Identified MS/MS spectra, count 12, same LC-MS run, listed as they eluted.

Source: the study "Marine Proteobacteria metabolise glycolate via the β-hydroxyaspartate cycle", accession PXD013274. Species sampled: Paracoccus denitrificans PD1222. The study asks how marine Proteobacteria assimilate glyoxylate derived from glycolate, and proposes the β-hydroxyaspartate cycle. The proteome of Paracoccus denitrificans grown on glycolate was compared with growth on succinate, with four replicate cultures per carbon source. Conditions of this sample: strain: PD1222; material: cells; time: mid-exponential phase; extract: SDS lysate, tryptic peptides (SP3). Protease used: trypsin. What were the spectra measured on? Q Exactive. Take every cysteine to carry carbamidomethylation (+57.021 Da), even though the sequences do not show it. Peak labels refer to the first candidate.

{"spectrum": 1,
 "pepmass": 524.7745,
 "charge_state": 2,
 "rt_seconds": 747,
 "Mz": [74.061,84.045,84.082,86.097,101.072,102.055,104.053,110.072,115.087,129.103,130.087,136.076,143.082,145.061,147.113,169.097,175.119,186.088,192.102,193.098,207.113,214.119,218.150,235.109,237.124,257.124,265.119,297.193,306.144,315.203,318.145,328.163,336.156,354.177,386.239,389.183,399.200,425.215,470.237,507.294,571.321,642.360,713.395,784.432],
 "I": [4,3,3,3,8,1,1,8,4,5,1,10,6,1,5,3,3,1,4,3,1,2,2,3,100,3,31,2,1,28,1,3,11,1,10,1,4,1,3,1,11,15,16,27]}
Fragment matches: 147.113 is y(1)+, 218.150 is y(2)+, 315.203 is y(3)+, 386.239 is y(4)+, 571.321 is y(6)+, 642.360 is y(7)+, 713.395 is y(8)+, 784.432 is y(9)+, 265.119 is b(2)+, 336.156 is b(3)+, 129.103 is y(1)-H2O+, 130.087 is y(1)-NH3+, 297.193 is y(3)-H2O+, 318.145 is b(3)-H2O+, 389.183 is b(4)-H2O+, 74.061 is a(1)+, 237.124 is a(2)+, 115.087 is int(AA-CO), 143.082 is int(AA), 169.097 is int(AP), 186.088 is int(GQ), 207.113 is int(YA-CO), 214.119 is int(AAA), 235.109 is int(YA), 257.124 is int(AGQ), 306.144 is int(YAA), 328.163 is int(AAGQ), 354.177 is int(GQAP), 84.045 is immonium Q-NH3, 84.082 is immonium K-NH3, 101.072 is immonium Q, 136.076 is immonium Y
Ranked matches:
#1 TYAAAGQAPAK 0.99
Theoretical neutral mass: 1047.5349 Da; Error: -0.4 ppm; Organism: Paracoccus denitrificans

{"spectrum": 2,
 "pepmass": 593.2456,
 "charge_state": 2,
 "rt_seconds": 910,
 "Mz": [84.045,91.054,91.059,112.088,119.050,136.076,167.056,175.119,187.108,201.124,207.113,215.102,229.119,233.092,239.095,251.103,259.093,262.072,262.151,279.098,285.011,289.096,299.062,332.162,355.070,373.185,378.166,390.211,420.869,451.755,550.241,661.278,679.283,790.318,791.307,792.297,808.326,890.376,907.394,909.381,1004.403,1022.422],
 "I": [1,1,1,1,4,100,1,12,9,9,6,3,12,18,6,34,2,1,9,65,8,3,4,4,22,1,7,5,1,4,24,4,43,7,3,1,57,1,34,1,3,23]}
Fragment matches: 175.119 is y(1)+, 262.151 is y(2)+, 390.211 is y(3)+, 550.241 is y(4)+, 679.283 is y(5)+, 808.326 is y(6)+, 907.394 is y(7)+, 1022.422 is y(8)+, 279.098 is b(2)+, 378.166 is b(3)+, 373.185 is y(3)-NH3+, 661.278 is y(5)-H2O+, 790.318 is y(6)-H2O+, 791.307 is y(6)-NH3+, 890.376 is y(7)-NH3+, 1004.403 is y(8)-H2O+, 251.103 is a(2)+, 187.108 is int(DV-CO), 201.124 is int(VE-CO), 215.102 is int(DV), 229.119 is int(VE), 259.093 is int(EE), 289.096 is int(CQ), 84.045 is immonium E-H2O, 112.088 is immonium R-NH3, 136.076 is immonium Y
Ranked matches:
#1 YDVEECQSR 0.99
Theoretical neutral mass: 1184.4768 Da; Error: -0.1 ppm; Organism: Paracoccus denitrificans

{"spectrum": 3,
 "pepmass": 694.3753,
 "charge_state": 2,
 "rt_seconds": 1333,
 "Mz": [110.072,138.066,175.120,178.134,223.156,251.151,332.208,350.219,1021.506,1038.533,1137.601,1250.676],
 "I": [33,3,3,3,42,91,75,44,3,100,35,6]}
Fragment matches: 175.120 is y(1)+, 1038.533 is y(10)+, 1137.601 is y(11)+, 1250.676 is y(12)+, 251.151 is b(2)+, 350.219 is b(3)+, 1021.506 is y(10)-NH3+, 332.208 is b(3)-H2O+, 223.156 is a(2)+, 110.072 is immonium H
Ranked matches:
#1 HLVPAATLSHGER 0.90
Theoretical neutral mass: 1386.7368 Da; Error: -0.5 ppm; Organism: Paracoccus denitrificans

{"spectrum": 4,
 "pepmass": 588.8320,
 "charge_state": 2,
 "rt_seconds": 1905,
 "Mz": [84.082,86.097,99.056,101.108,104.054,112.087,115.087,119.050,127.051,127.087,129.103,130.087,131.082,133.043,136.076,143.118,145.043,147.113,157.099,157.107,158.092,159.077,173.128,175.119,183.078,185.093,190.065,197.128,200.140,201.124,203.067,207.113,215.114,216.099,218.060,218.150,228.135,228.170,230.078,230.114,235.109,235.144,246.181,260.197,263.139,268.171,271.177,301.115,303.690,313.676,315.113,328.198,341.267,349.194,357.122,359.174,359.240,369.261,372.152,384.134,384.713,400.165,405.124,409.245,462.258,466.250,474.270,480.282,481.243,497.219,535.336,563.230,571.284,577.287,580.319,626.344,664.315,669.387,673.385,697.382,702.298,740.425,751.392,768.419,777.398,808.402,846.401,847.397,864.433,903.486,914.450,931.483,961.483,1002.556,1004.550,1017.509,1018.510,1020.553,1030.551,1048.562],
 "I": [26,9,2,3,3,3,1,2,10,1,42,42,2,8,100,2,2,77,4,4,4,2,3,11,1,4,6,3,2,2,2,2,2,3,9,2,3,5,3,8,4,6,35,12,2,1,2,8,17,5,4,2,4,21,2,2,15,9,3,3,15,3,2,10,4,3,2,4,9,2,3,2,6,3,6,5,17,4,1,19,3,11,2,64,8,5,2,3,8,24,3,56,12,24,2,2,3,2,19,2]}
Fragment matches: 147.113 is y(1)+, 246.181 is y(2)+, 409.245 is y(3)+, 480.282 is y(4)+, 808.402 is y(7)+, 1020.553 is y(9)+, 369.261 is b(3)+, 626.344 is b(5)+, 313.676 is b(5)++, 697.382 is b(6)+, 349.194 is b(6)++, 768.419 is b(7)+, 384.713 is b(7)++, 931.483 is b(8)+, 466.250 is b(8)++, 1030.551 is b(9)+, 129.103 is y(1)-H2O+, 130.087 is y(1)-NH3+, 228.170 is y(2)-H2O+, 751.392 is b(7)-NH3+, 914.450 is b(8)-NH3+, 341.267 is a(3)+, 669.387 is a(6)+, 740.425 is a(7)+, 903.486 is a(8)+, 1002.556 is a(9)+, 580.319 is prec-NH3++, 207.113 is int(AY-CO), 235.109 is int(AY), 235.144 is int(YV-CO), 263.139 is int(YV), 400.165 is int(PCAA), 563.230 is int(PCAAY), 84.082 is immonium K-NH3, 86.097 is immonium L/I, 101.108 is immonium K, 112.087 is immonium R-NH3, 133.043 is immonium C(cam), 136.076 is immonium Y
Ranked matches:
#1 RVLPCAAYVK 0.99
Theoretical neutral mass: 1175.6485 Da; Error: +0.8 ppm; Organism: Paracoccus denitrificans
Likely interfering peptide: CGPSISDSDLK/2 at m/z 589.77, with 218.060 is b(2)+, 260.197 is y(2)+, 315.113 is b(3)+, 462.258 is y(4)+, 577.287 is y(5)+, 664.315 is y(6)+, 777.398 is y(7)+, 864.433 is y(8)+, 961.483 is y(9)+, 1018.510 is y(10)+

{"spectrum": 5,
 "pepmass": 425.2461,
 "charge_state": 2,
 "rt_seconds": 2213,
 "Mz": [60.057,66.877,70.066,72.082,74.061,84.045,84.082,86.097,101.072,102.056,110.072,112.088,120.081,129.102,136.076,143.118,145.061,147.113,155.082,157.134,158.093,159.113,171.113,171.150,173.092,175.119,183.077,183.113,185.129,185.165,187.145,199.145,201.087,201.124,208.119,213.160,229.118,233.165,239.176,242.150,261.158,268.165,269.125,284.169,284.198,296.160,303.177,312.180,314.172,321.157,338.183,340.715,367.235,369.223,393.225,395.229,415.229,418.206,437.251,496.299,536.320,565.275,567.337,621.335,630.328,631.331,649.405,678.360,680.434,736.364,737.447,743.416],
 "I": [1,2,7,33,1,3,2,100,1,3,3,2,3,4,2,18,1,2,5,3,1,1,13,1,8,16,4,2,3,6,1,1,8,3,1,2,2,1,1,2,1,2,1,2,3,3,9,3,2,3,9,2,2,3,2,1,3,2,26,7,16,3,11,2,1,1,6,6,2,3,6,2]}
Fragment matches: 175.119 is y(1)+, 338.183 is y(2)+, 437.251 is y(3)+, 536.320 is y(4)+, 649.405 is y(5)+, 201.087 is b(2)+, 314.172 is b(3)+, 158.093 is y(1)-NH3+, 321.157 is y(2)-NH3+, 183.077 is b(2)-H2O+, 296.160 is b(3)-H2O+, 395.229 is b(4)-H2O+, 102.056 is a(1)+, 173.092 is a(2)+, 157.134 is int(AL-CO), 171.150 is int(VV-CO), 185.129 is int(AL), 185.165 is int(LV-CO), 199.145 is int(VV), 213.160 is int(LV), 284.198 is int(ALV), 72.082 is immonium V, 84.045 is immonium E-H2O, 86.097 is immonium L/I, 112.088 is immonium R-NH3, 136.076 is immonium Y
Ranked matches:
#1 EALVVYR 0.99
Theoretical neutral mass: 848.4756 Da; Error: +2.4 ppm; Organism: Paracoccus denitrificans

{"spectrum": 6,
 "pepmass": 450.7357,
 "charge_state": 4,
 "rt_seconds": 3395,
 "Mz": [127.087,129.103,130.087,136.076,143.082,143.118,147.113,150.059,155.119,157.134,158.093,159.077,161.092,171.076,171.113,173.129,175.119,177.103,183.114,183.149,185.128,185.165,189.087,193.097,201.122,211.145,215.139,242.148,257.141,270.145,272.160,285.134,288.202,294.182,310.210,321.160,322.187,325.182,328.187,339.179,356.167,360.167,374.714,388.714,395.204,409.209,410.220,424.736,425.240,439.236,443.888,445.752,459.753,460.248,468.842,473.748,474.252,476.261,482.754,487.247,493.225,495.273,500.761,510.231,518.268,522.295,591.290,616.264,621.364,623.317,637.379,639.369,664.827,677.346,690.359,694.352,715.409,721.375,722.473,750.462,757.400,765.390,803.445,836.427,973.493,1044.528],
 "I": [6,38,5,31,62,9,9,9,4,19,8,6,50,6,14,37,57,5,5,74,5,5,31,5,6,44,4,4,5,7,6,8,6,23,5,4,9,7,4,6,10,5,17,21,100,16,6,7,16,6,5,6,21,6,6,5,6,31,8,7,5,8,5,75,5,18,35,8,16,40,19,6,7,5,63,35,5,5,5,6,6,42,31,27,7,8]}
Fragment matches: 175.119 is y(1)+, 395.204 is y(3)+, 510.231 is y(4)+, 623.317 is y(5)+, 694.352 is y(6)+, 765.390 is y(7)+, 836.427 is y(8)+, 973.493 is y(9)+, 487.247 is y(9)++, 1044.528 is y(10)+, 664.827 is y(12)++, 721.375 is y(13)++, 189.087 is b(2)+, 482.754 is b(9)++, 518.268 is b(10)++, 158.093 is y(1)-NH3+, 321.160 is y(2)-NH3+, 171.076 is b(2)-H2O+, 270.145 is b(3)-H2O+, 473.748 is b(9)-H2O++, 161.092 is a(2)+, 272.160 is int(TVA), 322.187 is int(ALH), 136.076 is immonium Y, 474.252 is b(9)-H2O++ M+1
Ranked matches:
#1 STVALHFAHAAALDGYR 0.99
Theoretical neutral mass: 1798.9115 Da; Error: +1.2 ppm; Organism: Paracoccus denitrificans

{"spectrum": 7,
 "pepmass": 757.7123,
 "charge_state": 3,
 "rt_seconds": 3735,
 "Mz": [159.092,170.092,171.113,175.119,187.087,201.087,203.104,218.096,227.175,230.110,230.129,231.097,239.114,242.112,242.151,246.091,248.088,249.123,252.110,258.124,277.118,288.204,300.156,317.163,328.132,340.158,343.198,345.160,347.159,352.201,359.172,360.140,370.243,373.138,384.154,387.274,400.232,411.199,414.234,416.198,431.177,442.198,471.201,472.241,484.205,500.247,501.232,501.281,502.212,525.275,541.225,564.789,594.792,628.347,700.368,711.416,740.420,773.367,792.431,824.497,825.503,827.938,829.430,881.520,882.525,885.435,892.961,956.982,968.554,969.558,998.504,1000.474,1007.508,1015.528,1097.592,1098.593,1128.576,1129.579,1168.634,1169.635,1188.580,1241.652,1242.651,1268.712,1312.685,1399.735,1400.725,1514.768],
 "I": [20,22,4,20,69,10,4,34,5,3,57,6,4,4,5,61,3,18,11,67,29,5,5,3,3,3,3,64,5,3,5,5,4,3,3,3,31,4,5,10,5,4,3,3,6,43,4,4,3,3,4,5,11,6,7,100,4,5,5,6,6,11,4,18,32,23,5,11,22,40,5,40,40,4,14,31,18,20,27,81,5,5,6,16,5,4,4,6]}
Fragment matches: 500.247 is y(6)+, 628.347 is y(7)+, 885.435 is y(10)+, 1000.474 is y(11)+, 1128.576 is y(12)+, 564.789 is y(12)++, 1241.652 is y(13)+, 1312.685 is y(14)+, 1399.735 is y(15)+, 700.368 is y(15)++, 792.431 is y(17)++, 827.938 is y(18)++, 956.982 is y(20)++, 1007.508 is y(21)++, 258.124 is b(2)+, 359.172 is b(3)+, 1514.768 is b(15)+, 998.504 is y(21)-H2O++, 230.129 is a(2)+, 343.198 is int(AALS), 360.140 is int(TEE), 373.138 is int(DGAE), 411.199 is int(PGNAA), 414.234 is int(IKDG), 431.177 is int(TEEA), 159.092 is immonium W, 1129.579 is y(12)+ M+1, 1242.651 is y(13)+ M+1
Ranked matches:
#1 AWTEEAALSAIKDGAEKPGNAAA 0.99
Theoretical neutral mass: 2270.1179 Da; Error: -1.2 ppm; Organism: Paracoccus denitrificans

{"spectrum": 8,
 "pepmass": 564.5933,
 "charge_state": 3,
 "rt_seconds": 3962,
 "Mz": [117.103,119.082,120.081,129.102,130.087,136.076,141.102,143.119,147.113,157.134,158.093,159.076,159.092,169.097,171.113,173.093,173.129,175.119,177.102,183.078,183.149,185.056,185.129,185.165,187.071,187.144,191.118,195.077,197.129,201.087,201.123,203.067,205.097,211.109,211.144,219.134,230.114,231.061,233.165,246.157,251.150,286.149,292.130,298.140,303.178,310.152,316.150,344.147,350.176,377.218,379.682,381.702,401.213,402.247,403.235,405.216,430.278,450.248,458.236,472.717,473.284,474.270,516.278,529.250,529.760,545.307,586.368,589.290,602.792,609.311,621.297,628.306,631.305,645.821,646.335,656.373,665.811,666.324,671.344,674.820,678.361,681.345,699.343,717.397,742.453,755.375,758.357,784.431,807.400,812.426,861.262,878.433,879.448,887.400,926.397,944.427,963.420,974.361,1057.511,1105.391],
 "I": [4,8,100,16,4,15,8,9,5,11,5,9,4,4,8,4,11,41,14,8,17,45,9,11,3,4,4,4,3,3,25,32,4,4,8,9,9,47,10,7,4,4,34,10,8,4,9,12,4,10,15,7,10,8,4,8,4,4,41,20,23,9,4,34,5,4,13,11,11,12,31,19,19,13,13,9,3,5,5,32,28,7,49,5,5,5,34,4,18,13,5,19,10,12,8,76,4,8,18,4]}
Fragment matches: 175.119 is y(1)+, 401.213 is y(3)+, 458.236 is y(4)+, 621.297 is y(5)+, 758.357 is y(6)+, 379.682 is y(6)++, 887.400 is y(7)+, 944.427 is y(8)+, 472.717 is y(8)++, 1057.511 is y(9)+, 529.250 is y(9)++, 602.792 is y(10)++, 631.305 is y(11)++, 674.820 is y(12)++, 231.061 is b(2)+, 344.147 is b(3)+, 158.093 is y(1)-NH3+, 286.149 is y(2)-H2O+, 926.397 is y(8)-H2O+, 665.811 is y(12)-H2O++, 203.067 is a(2)+, 316.150 is a(3)+, 143.119 is int(IG-CO), 159.076 is int(GE-CO), 171.113 is int(IG), 173.129 is int(LS-CO), 177.102 is int(GF-CO), 187.071 is int(GE), 201.123 is int(LS), 205.097 is int(GF), 292.130 is int(SGF), 405.216 is int(LSGF), 120.081 is immonium F, 136.076 is immonium Y
Ranked matches:
#1 DDLSGFIGEHYGPER 0.99
Theoretical neutral mass: 1690.7587 Da; Error: -0.4 ppm; Organism: Paracoccus denitrificans

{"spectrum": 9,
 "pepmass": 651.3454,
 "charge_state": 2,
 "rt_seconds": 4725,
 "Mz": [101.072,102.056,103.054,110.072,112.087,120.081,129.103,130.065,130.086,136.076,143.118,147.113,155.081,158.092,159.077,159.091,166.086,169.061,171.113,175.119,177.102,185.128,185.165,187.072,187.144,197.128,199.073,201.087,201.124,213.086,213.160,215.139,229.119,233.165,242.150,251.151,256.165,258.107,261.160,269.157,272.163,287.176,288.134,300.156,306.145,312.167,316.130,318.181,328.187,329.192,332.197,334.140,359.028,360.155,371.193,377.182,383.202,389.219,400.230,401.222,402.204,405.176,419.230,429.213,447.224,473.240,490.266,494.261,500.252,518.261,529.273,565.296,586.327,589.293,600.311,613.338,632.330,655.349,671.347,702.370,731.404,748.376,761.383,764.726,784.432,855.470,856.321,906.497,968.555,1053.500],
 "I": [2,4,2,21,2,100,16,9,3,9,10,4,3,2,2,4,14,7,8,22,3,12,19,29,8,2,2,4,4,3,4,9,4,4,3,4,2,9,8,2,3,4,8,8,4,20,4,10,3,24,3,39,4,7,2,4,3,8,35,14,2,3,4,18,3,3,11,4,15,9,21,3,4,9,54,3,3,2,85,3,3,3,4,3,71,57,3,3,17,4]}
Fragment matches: 175.119 is y(1)+, 329.192 is y(3)+, 400.230 is y(4)+, 529.273 is y(5)+, 600.311 is y(6)+, 671.347 is y(7)+, 784.432 is y(8)+, 855.470 is y(9)+, 968.555 is y(10)+, 187.072 is b(2)+, 334.140 is b(3)+, 447.224 is b(4)+, 518.261 is b(5)+, 158.092 is y(1)-NH3+, 312.167 is y(3)-NH3+, 383.202 is y(4)-NH3+, 419.230 is y(9)-H2O++, 169.061 is b(2)-H2O+, 316.130 is b(3)-H2O+, 429.213 is b(4)-H2O+, 500.252 is b(5)-H2O+, 613.338 is b(6)-H2O+, 102.056 is a(1)+, 159.077 is a(2)+, 306.145 is a(3)+, 490.266 is a(5)+, 155.081 is int(PG), 185.128 is int(LA), 201.087 is int(AE), 233.165 is int(FL-CO), 256.165 is int(ALA), 261.160 is int(FL), 318.181 is int(GFL), 332.197 is int(FLA), 389.219 is int(GFLA), 112.087 is immonium R-NH3, 120.081 is immonium F
Ranked matches:
#1 EGFLALAAEAPGR 0.99
Theoretical neutral mass: 1300.6776 Da; Error: -1.0 ppm; Organism: Paracoccus denitrificans

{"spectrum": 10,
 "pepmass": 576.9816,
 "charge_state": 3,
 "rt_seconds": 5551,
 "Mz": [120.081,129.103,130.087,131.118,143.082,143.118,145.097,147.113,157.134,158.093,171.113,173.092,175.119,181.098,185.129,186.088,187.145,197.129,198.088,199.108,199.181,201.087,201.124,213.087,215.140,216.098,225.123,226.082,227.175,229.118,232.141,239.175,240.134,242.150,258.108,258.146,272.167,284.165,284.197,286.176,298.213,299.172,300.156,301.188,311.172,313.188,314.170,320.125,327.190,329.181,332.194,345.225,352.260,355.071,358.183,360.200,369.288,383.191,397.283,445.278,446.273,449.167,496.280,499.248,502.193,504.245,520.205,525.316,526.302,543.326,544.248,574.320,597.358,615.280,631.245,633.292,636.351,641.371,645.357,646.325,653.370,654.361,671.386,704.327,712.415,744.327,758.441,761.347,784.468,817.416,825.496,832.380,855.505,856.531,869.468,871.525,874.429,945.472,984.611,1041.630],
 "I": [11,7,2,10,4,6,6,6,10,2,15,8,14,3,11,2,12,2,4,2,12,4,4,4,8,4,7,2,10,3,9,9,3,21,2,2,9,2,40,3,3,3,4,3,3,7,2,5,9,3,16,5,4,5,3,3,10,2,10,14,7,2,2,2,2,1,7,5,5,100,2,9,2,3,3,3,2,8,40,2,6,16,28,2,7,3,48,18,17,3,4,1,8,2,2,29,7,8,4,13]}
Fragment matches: 175.119 is y(1)+, 232.141 is y(2)+, 345.225 is y(3)+, 446.273 is y(4)+, 543.326 is y(5)+, 272.167 is y(5)++, 671.386 is y(6)+, 784.468 is y(7)+, 855.505 is y(8)+, 242.150 is b(2)+, 313.188 is b(3)+, 499.248 is b(5)+, 646.325 is b(6)+, 761.347 is b(7)+, 874.429 is b(8)+, 945.472 is b(9)+, 158.093 is y(1)-NH3+, 525.316 is y(5)-H2O+, 526.302 is y(5)-NH3+, 653.370 is y(6)-H2O+, 654.361 is y(6)-NH3+, 327.190 is y(6)-H2O++, 225.123 is b(2)-NH3+, 744.327 is b(7)-NH3+, 258.108 is int(AEG), 298.213 is int(LAI), 300.156 is int(DLA), 320.125 is int(GFD), 449.167 is int(EGFD), 120.081 is immonium F
Ranked matches:
#1 LQAEGFDLAIQPTLGR 0.99
Theoretical neutral mass: 1727.9206 Da; Error: +1.3 ppm; Organism: Paracoccus denitrificans
Likely interfering peptide: LGLLLAEIGQK/2 at m/z 577.86, with 147.113 is y(1)+, 171.113 is b(2)+, 284.197 is b(3)+, 332.194 is y(3)+, 397.283 is b(4)+, 445.278 is y(4)+, 574.320 is y(5)+, 645.357 is y(6)+, 758.441 is y(7)+, 871.525 is y(8)+, 984.611 is y(9)+, 1041.630 is y(10)+

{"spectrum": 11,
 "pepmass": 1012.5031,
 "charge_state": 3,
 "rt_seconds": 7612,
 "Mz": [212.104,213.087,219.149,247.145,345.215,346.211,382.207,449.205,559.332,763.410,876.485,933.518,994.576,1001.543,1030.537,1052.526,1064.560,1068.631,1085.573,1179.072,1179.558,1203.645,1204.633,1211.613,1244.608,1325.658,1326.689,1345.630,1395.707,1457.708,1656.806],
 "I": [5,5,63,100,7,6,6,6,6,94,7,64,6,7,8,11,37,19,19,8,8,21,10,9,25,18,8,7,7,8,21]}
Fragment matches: 763.410 is y(6)+, 382.207 is y(6)++, 876.485 is y(7)+, 933.518 is y(8)+, 1064.560 is y(9)+, 1211.613 is y(10)+, 1325.658 is y(11)+, 1656.806 is y(14)+, 1052.526 is y(18)++, 1244.608 is y(21)++, 1345.630 is y(23)++, 247.145 is b(2)+, 346.211 is b(3)+, 219.149 is a(2)+, 212.104 is int(PN), 213.087 is int(DP)
Ranked matches:
#1 VFVSDPTWPNHVSIMNFMGLPVQTYR 0.90
Theoretical neutral mass: 3034.4834 Da; Error: +1.4 ppm; Organism: Paracoccus denitrificans

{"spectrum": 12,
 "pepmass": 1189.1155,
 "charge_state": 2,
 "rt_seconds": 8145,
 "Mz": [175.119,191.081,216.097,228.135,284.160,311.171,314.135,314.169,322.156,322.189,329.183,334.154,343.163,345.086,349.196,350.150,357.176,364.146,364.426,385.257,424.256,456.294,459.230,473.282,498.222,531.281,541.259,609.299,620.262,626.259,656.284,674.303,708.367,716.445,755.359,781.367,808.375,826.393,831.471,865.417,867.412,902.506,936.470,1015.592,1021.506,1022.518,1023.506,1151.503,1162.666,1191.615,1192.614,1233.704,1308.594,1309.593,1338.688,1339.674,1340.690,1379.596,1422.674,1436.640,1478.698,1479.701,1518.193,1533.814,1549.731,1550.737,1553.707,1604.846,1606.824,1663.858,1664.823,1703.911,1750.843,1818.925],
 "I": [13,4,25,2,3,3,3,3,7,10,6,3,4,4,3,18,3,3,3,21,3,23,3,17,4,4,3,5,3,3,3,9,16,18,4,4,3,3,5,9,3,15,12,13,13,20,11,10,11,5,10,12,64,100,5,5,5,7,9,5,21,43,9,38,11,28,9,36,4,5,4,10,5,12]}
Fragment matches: 175.119 is y(1)+, 385.257 is y(3)+, 456.294 is y(4)+, 716.445 is y(6)+, 831.471 is y(7)+, 902.506 is y(8)+, 1015.592 is y(9)+, 1162.666 is y(10)+, 1233.704 is y(11)+, 1533.814 is y(14)+, 1604.846 is y(15)+, 1703.911 is y(16)+, 1818.925 is y(17)+, 674.303 is b(7)+, 314.135 is b(3)-H2O+, 541.259 is b(6)-H2O+, 656.284 is b(7)-H2O+, 755.359 is b(8)-H2O+, 826.393 is b(9)-H2O+, 228.135 is int(GGL), 343.163 is int(GGLD), 357.176 is int(EGGL)
Ranked matches:
#1 TTEGGLDVAGNEAFLADFIAPLR 0.90
Theoretical neutral mass: 2376.1961 Da; Error: +8.5 ppm; Organism: Paracoccus denitrificans